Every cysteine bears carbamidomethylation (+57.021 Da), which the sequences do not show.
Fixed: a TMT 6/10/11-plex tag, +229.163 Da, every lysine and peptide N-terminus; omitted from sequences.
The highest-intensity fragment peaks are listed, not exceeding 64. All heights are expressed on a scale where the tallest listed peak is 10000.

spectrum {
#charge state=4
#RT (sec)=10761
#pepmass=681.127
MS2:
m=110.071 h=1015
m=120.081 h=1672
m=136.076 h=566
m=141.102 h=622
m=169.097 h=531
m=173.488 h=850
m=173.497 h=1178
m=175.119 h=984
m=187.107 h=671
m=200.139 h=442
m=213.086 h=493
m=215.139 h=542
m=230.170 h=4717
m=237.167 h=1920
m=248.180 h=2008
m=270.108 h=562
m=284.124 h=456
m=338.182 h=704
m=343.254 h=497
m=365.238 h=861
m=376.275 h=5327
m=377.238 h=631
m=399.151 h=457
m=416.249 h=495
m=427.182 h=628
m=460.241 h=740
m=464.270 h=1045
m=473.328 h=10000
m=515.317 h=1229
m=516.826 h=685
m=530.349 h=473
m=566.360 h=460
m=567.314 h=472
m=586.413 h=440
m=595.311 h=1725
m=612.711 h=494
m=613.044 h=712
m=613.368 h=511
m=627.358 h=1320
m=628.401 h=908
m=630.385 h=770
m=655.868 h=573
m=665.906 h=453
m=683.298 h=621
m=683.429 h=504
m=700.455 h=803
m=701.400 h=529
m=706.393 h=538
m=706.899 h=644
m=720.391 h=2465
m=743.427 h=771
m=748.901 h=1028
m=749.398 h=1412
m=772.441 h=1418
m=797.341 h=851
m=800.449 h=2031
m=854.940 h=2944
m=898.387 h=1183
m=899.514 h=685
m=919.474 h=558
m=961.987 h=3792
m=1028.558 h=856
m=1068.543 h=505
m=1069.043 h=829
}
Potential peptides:
* FSMPGFKGEGPDVDVNLPK (prob. 99%)
Intensity explained: 61%; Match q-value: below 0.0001; Measured neutral mass: 2720.479 Da; Order taken from the database: P4-K7, P11-D12, V13-D14
Ion assignments: 120.081 (imm F); 213.086 (int PD); 230.170 (cleaved tag); 237.167 (y_2++); 270.108 (int GPD); 284.124 (int EGP); 376.275 (y_1); 377.238 (b_1); 399.151 (int EGPD); 427.182 (int PDVD); 464.270 (b_2); 473.328 (y_2); 567.314 (a_3); 586.413 (y_3); 595.311 (b_3); 627.358 (b_7++); 655.868 (b_8++); 683.429 (y_4-NH3); 700.455 (y_4); 720.391 (b_9++); 748.901 (b_10++); 749.398 (b_10++ isotope); 854.940 (b_12++); 961.987 (b_14++); 1068.543 (b_16++); 1069.043 (b_16++ isotope)

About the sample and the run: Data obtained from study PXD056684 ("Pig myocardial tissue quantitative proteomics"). Origin (species): Sus scrofa domesticus. Experimental condition: strain: Large White; material: myocardial tissue. The protease used was trypsin. Data were collected with HCD fragmentation on Orbitrap Fusion.